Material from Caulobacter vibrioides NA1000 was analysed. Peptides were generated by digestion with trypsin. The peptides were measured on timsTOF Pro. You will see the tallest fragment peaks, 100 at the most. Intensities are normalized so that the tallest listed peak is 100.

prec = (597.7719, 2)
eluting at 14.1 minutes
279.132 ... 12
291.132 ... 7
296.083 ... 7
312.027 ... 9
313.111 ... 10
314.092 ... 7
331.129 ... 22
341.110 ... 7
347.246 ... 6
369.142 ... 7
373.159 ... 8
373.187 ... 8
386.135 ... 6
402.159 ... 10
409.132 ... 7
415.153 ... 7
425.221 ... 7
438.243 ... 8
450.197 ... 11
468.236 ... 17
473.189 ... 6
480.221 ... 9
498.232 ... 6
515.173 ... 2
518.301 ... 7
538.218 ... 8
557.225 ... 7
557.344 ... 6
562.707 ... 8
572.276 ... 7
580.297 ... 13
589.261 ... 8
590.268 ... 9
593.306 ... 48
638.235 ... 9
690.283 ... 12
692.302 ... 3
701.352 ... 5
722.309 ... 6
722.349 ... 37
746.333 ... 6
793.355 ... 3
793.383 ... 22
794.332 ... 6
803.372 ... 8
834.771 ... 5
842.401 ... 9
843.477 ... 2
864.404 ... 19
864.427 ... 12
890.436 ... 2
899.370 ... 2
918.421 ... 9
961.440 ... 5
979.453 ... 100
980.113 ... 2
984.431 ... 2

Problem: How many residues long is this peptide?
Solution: Residue count: 11.

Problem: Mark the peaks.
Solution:
y2	279.132
y5	593.306
y6	722.349
y7	793.383
y8	864.427
y9	979.453
b3	331.129
b4	402.159
y9-H2O	961.440
b3-H2O	313.111
b3-NH3	314.092
b9-NH3	899.370
b9-NH3²⁺	450.197
b10-H2O²⁺	498.232
precursor-NH3²⁺	589.261

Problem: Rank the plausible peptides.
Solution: SQDAAESARPY
ID confidence: 99%
Next best: none

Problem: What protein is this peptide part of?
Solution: ATP synthase gamma chain (atpG, B8H5I1), residues 35 to 45.